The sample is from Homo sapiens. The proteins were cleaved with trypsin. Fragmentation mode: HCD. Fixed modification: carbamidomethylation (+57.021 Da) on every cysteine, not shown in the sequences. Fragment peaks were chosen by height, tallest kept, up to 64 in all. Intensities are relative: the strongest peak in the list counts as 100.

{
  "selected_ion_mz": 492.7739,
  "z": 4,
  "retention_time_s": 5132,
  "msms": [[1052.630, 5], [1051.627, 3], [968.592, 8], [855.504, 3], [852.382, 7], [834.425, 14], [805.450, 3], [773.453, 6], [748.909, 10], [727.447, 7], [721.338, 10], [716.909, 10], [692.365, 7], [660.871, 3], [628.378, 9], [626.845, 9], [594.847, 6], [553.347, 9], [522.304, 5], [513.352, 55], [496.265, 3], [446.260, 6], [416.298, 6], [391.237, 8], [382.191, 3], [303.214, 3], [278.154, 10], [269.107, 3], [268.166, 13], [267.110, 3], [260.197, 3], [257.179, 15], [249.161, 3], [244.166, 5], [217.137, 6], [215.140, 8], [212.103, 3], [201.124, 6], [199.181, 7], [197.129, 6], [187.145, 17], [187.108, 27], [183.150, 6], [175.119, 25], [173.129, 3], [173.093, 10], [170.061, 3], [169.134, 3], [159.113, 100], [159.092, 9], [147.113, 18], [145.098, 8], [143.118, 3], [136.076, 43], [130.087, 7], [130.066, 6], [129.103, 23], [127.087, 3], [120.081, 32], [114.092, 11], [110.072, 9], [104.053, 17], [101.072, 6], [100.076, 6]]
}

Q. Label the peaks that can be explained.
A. 159.11 is a2, 513.35 is y4, 187.11 is b2, 175.12 is y1, 104.05 is imm M, 187.15 is internal TL-28, 257.18 is y4^2+, 748.91 is y12^2+, 716.91 is y12-64^2+, 173.09 is internal AT, 628.38 is y5, 110.07 is imm H, 626.85 is y10^2+, 968.59 is y8, 145.10 is internal AT-28, 215.14 is internal TL, 727.45 is y6, 692.37 is y11^2+, 101.07 is imm Q, 773.45 is y13-64^2+, 416.30 is y3, 594.85 is y10-64^2+, 197.13 is internal TL-18, 382.19 is internal LMH, 805.45 is y13^2+, 1051.63 is y9-64, 855.50 is y7, 269.11 is internal MH, 303.21 is y2

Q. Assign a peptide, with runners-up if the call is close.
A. SVATLLMHM(+15.99)LQVDPLKR [95%]

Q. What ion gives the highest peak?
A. Peak m/z 159.113 -> a2: the first 2 residues (SV), charge 1+, minus CO.

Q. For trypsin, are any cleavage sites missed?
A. The sequence shows 1: after K16.

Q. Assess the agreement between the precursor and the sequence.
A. The calculated m/z is 492.7747, so the error is -1.6 ppm.